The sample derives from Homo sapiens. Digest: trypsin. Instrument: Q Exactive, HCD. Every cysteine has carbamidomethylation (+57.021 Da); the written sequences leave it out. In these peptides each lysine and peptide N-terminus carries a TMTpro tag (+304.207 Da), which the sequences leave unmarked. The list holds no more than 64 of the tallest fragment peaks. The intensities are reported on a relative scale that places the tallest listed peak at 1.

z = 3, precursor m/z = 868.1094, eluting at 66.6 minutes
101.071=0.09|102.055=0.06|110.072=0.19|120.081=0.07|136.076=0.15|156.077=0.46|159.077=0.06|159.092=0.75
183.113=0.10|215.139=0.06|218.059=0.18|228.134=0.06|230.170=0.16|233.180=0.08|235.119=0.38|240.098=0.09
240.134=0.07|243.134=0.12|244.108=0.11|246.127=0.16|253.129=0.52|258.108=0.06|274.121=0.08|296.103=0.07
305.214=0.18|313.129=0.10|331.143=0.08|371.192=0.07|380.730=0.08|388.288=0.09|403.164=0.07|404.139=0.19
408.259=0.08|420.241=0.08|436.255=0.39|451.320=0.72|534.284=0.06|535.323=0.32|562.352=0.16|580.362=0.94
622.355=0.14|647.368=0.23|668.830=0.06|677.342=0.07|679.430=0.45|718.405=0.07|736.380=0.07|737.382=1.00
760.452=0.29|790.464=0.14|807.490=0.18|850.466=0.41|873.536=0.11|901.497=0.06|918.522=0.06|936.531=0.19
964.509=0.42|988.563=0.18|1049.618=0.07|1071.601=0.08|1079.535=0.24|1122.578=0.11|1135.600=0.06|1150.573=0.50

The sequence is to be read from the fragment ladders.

With a charge of 3+, the precursor at m/z 868.1094 amounts to 2601.306 Da as a neutral molecule.

In the y series, reading runs from the C-terminus and begins at water plus a proton (19.018):
y1 451.320: +432.302 = K(+304.21)
y2 580.362: +129.042 = E
y3 679.430: +99.068 = V
y4 807.490: +128.060 = Q
y5 936.531: +129.041 = E
y6 1049.618: +113.087 = L/I
What remains between the final y ion and the whole peptide (MH+)? 1552.70 = an unresolved gap

The b-ion series, read from the N-terminus, with a start of 1.007 (one proton):
b1 436.255: +435.248 = M with the terminal +304.21
b2 535.323: +99.068 = V
b3 622.355: +87.032 = S
b4 737.382: +115.027 = D
b5 850.466: +113.084 = L/I
b6 964.509: +114.043 = N
b7 1079.535: +115.026 = a mass that would fit D
b8 1150.573: +71.038 = A

Joining the ladders at b 1150.573 and y 1049.618: 403.13 = an unresolved gap

Reading, N- to C-terminus: MVSDLN[gap 115.026]A[gap 403.13]LEQVEK (unresolved stretches are given as masses). Read L as L or I.

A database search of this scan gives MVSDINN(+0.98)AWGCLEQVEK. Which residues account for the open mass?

N(+0.98) accounts for the 115.026 gap (calc. 115.027).
WGC(+57.02) accounts for the 403.13 gap (calc. 403.131).
Its calculated mass is 2601.306 Da, and the precursor gives 2601.306.

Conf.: 0.98
Assignments: {"Imm-Q": 101.071, "Imm-E": 102.055, "Imm-W": 159.092, "internal-LE-CO": 215.139, "internal-GC": 218.059, "internal-IN": 228.134, "internal-EQ-H2O": 240.098, "internal-LE": 243.134, "internal-WG": 244.108, "internal-CL-CO": 246.127, "internal-EQ": 258.108, "internal-CL": 274.121, "tag ion": 305.214, "internal-GCL": 331.143, "internal-LEQ": 371.192, "internal-CLE": 403.164, "internal-WGC": 404.139, "a1+": 408.259, "b1+": 436.255, "y1+": 451.320, "b2+": 535.323, "y2-H2O+": 562.352, "y2+": 580.362, "b3+": 622.355, "y3+": 679.430, "b4+": 737.382, "y4-NH3+": 790.464, "y4+": 807.490, "b5+": 850.466, "y5-H2O+": 918.522, "y5+": 936.531, "b6+": 964.509, "y6+": 1049.618, "b7+": 1079.535, "a8+": 1122.578, "b8+": 1150.573}